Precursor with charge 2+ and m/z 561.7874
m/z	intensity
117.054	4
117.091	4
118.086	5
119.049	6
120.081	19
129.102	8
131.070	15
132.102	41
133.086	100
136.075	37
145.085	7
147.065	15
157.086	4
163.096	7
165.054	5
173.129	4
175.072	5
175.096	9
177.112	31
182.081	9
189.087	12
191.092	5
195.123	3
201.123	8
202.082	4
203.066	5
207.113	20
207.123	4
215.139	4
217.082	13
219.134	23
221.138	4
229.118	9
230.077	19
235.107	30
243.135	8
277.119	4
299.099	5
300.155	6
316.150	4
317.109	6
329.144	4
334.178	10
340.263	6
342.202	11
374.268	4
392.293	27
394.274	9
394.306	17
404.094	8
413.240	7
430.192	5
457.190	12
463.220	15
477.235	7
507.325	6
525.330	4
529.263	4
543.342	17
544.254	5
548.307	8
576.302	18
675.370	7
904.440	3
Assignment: YAVELVNDSL
Confidence: secure, 99%
Molecular formula: C50H79N11O18
Bond coverage: 7 of 9
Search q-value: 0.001
Source protein: Ubiquitin-conjugating enzyme E2 Q1 (UBE2Q1, Q7Z7E8)
Peak identities:
* 132.102 = y1
* 136.075 = immonium Y
* 235.107 = b2
* 219.134 = y2
* 207.113 = a2
* 576.302 = b5
* 463.220 = b4
* 342.202 = int. VEL
* 334.178 = b3
* 201.123 = y2-H2O
* 548.307 = a5
* 413.240 = int. AVEL
* 675.370 = b6
* 300.155 = int. AVE
* 317.109 = int. NDS
* 299.099 = int. NDS-H2O
* 430.192 = y4-H2O
* 329.144 = int. VND
* 316.150 = y3-H2O
* 529.263 = y5-H2O
* 904.440 = b8

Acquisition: The origin of the sample is Homo sapiens. The sample: strain: LP-1; material: cell line MHC class I immunopeptides; extract: 20% acetonitrile C18 elution. No protease was used to prepare these peptides. MS2 spectra: HCD, acquired on Q Exactive.